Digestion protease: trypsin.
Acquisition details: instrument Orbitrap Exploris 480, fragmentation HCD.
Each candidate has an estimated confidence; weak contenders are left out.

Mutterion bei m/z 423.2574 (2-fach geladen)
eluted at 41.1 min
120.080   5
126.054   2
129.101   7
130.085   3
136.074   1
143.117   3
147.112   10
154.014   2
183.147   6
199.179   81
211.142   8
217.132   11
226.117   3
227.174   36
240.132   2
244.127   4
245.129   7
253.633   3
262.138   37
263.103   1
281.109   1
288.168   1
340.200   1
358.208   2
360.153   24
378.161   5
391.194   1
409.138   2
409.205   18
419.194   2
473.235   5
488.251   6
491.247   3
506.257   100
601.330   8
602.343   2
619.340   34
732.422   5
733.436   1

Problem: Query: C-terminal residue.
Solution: K = lysine.

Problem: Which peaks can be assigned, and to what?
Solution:
mz,ion
506.257,y4+
199.179,a2+
262.138,y2+
227.174,b2+
619.340,y5+
360.153,int PFD
409.205,y3+
217.132,int PF-CO
147.112,y1+
211.142,int IP
601.330,y5-H2O+
245.129,int PF
129.101,y1-H2O+
488.251,y4-H2O+
183.147,int IP-CO
732.422,y6+
120.080,immonium F
473.235,int IPFD
244.127,y2-H2O+
130.085,y1-NH3+
253.633,y4++
358.208,int IPF
391.194,y3-H2O+
263.103,int FD

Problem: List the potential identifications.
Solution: IIIPFDK [near certain]